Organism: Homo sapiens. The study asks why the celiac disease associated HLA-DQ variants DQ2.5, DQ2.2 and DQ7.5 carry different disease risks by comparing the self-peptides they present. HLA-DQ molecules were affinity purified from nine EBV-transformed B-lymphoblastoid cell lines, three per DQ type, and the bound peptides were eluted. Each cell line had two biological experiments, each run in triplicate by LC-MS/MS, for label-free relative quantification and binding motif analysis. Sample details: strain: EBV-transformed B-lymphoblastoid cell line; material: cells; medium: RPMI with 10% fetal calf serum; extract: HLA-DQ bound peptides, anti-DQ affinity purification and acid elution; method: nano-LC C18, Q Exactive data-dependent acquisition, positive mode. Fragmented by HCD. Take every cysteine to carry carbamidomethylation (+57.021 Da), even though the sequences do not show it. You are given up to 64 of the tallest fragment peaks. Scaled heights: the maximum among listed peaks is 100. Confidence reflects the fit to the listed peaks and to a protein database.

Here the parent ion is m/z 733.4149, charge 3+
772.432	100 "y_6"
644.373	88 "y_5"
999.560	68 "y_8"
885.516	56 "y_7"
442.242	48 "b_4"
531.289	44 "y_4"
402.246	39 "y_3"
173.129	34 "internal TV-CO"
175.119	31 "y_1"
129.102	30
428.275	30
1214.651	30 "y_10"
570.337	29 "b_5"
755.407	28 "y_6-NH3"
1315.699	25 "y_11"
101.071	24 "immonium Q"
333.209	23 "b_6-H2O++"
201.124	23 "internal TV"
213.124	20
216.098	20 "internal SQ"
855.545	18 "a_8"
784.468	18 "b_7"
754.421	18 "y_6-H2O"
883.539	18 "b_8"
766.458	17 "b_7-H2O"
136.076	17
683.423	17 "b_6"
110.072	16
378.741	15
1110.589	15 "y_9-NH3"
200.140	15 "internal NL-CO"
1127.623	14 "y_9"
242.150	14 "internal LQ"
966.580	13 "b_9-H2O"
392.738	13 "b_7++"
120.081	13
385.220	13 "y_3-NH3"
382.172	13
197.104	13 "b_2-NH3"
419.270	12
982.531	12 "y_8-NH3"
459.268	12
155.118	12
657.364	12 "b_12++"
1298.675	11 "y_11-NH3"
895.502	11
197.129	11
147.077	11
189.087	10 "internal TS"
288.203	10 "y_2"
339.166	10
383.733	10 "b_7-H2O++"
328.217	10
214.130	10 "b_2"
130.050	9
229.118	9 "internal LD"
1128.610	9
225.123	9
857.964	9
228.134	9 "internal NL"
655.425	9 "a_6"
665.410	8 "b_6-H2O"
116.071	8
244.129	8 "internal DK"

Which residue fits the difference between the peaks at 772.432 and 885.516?
Observed difference: 113.084. Matching residue: leucine or isoleucine (L/I). Residue mass: 113.084.

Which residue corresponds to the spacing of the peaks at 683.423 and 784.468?
The residue matching the gap of 101.045 is threonine (T), residue mass 101.048.

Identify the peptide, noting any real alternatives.
1. GRLDKLTVTSQNLQLENLR | very strong, 99%

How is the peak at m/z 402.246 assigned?
Ion y_3 is the peak at m/z 402.246: the last 3 residues (NLR), charge 1+.

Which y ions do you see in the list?
y1, y2, y3, y4, y5, y6, y7, y8, y9, y10 and y11.